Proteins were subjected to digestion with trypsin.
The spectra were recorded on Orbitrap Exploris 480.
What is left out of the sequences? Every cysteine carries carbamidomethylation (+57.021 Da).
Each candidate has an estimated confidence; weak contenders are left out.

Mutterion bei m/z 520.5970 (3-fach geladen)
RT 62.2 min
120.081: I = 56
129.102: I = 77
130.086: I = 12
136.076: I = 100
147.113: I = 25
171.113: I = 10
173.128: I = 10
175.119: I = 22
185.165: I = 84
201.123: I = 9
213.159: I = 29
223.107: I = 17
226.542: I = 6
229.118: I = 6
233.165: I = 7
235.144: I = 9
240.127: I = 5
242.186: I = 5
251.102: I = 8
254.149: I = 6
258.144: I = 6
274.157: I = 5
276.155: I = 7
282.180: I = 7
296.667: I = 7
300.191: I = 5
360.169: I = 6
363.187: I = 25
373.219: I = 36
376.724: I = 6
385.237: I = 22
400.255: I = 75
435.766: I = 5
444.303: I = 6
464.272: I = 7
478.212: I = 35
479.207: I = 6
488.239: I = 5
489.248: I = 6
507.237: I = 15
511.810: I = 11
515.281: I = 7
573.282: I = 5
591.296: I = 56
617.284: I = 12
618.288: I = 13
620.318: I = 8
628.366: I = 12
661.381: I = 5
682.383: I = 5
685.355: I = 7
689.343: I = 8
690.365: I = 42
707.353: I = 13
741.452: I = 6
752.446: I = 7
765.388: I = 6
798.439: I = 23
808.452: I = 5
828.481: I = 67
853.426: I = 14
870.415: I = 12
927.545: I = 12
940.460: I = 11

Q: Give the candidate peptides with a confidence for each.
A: CKAFISYVIDSEK 99%

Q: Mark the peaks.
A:
* 147.113 = y1
* 276.155 = y2
* 363.187 = y3
* 478.212 = y4
* 591.296 = y5
* 690.365 = y6
* 853.426 = y7
* 940.460 = y8
* 360.169 = b3
* 507.237 = b4
* 620.318 = b5
* 707.353 = b6
* 870.415 = b7
* 129.102 = y1-H2O
* 130.086 = y1-NH3
* 258.144 = y2-H2O
* 573.282 = y5-H2O
* 689.343 = b6-H2O
* 120.081 = imm(F)
* 136.076 = imm(Y)
Further peaks fit a co-eluting peptide: IVSILDPGVK, charge 2, m/z 520.82; its peaks: b2 213.159, b3 300.191, y4 400.255, y5 515.281, y6 628.366, y7 741.452, y8 828.481, y9 927.545